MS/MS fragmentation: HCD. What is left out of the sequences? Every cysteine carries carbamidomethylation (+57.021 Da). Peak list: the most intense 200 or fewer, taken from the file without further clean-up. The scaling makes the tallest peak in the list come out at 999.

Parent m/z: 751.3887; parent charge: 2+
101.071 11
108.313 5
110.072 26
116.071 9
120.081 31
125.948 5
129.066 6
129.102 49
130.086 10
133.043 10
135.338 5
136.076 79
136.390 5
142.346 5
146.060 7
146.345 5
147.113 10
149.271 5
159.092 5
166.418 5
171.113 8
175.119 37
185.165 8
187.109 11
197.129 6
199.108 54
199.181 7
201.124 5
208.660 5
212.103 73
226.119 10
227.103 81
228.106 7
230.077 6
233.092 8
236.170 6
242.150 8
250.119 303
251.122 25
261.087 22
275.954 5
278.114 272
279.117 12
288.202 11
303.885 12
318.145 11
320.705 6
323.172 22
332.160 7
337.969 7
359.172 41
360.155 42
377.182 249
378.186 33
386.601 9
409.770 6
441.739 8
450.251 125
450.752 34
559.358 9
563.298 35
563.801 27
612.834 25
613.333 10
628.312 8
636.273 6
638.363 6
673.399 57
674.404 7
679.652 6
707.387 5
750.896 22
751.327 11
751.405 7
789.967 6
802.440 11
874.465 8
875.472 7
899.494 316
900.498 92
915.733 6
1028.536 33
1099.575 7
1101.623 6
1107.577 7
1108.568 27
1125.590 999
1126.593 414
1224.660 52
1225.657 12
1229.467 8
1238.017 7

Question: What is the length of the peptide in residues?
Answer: Length: 13 residues.

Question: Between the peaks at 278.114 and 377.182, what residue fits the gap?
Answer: Delta = 99.068; match: valine (V) (residue mass 99.068).

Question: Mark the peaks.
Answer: 136.076 Y immonium, 175.119 y1, 197.129 internal VP, 199.108 internal PE-CO, 227.103 internal PE, 228.106 internal PE 13C, 250.119 a2, 251.122 a2 13C, 261.087 b2-NH3, 278.114 b2, 279.117 b2 13C, 288.202 y2, 359.172 b3-H2O, 360.155 b3-NH3, 377.182 b3, 378.186 b3 13C, 441.739 y8-NH3²⁺, 450.251 y8²⁺, 450.752 y8²⁺ 13C, 559.358 y5, 563.298 y10²⁺, 563.801 y10²⁺ 13C, 612.834 y11²⁺, 613.333 y11²⁺ 13C, 673.399 y6, 674.404 y6 13C, 802.440 y7, 899.494 y8, 900.498 y8 13C, 1028.536 y9, 1107.577 y10-H2O, 1108.568 y10-NH3, 1125.590 y10, 1126.593 y10 13C, 1224.660 y11, 1225.657 y11 13C

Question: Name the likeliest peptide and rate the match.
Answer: NYVPEPENSALLR (0.99)

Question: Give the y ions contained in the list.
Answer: y1, y2, y5, y6, y7, y8, y9, y10 and y11.

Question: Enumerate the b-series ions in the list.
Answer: b2 and b3.